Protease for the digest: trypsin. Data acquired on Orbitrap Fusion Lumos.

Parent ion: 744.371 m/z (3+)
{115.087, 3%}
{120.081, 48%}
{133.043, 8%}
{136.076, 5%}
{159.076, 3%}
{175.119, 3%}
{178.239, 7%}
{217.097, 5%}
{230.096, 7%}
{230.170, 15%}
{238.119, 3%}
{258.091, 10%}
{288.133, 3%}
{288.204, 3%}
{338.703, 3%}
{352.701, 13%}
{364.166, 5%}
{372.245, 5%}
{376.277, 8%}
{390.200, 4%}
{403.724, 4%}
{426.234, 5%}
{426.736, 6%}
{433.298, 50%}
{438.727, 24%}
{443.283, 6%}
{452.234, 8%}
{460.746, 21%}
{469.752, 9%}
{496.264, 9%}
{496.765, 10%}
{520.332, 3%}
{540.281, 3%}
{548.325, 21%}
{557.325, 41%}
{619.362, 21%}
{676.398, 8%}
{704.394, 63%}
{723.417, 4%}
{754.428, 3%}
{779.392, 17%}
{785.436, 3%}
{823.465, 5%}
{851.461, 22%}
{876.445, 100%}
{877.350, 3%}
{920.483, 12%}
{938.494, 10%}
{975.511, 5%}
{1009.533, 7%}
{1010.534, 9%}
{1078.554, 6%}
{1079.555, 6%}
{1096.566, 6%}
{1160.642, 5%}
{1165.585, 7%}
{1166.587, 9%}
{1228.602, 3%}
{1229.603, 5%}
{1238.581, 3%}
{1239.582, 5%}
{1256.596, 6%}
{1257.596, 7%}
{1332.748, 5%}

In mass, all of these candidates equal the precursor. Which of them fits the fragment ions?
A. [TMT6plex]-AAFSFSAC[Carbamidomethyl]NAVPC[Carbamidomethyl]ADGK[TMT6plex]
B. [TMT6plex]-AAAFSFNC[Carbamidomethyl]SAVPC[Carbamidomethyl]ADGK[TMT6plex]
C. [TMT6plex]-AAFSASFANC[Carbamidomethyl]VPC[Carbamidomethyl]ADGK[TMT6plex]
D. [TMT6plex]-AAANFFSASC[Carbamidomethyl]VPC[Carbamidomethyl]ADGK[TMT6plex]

[TMT6plex]-AAANFFSASC[Carbamidomethyl]VPC[Carbamidomethyl]ADGK[TMT6plex], labeled D. Per candidate, the matched b and y ions number 11 for A, 13 for B, 12 for C and 18 for D.

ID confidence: 0.99
Assignments: 120.081 = immonium F; 133.043 = immonium C(cam); 159.076 = int. SA; 230.096 = int. PC[Carbamidomethyl]-CO; 230.170 = cleaved tag; 258.091 = int. PC[Carbamidomethyl]; 372.245 = b2; 376.277 = y1; 390.200 = y5(2+); 433.298 = y2; 438.727 = y6(2+); 443.283 = b3; 548.325 = y3; 557.325 = b4; 619.362 = y4; 676.398 = a5; 704.394 = b5; 779.392 = y5; 823.465 = a6; 851.461 = b6; 876.445 = y6; 920.483 = b7-H2O; 938.494 = b7; 975.511 = y7; 1009.533 = b8; 1078.554 = b9-H2O; 1079.555 = b9-H2O 13C; 1096.566 = b9; 1228.602 = a10; 1238.581 = b10-H2O; 1256.596 = b10; 1257.596 = b10 13C